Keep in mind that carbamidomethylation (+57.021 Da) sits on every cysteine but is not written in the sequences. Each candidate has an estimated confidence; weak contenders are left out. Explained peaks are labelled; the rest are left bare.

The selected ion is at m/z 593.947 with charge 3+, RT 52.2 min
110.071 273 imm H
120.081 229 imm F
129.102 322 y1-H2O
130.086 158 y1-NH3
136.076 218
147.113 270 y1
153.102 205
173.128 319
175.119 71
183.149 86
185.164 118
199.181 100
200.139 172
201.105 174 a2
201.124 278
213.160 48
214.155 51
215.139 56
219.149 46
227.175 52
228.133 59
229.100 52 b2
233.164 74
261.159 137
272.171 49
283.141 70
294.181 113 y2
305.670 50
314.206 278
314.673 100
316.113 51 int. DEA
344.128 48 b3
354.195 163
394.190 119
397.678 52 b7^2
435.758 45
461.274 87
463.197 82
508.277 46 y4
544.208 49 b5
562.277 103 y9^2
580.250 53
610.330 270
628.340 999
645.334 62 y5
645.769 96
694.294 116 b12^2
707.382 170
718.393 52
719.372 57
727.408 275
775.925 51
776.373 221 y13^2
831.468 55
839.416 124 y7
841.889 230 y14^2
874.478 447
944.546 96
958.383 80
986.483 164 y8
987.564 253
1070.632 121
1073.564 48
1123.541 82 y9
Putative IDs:
1. PMDEALHFGHHDVFK 0.99
Modifications: none
Formula: C81H114N22O22S
Calculated monoisotopic mass: 1778.8199 Da
Neutral mass: 1778.819 Da
Residues whose order the peaks leave open: E4-A5, G9-H10

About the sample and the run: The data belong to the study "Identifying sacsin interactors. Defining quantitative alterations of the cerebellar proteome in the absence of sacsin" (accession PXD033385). Organisms in this study: Homo sapiens and Mus musculus. Recorded for this sample: strain: C57BL/6; material: cerebellum; genotype: Sacs knockout; extract: whole tissue lysate (8 M urea); method: Orbitrap Exploris 480. Enzyme: trypsin. The fragmentation method was HCD.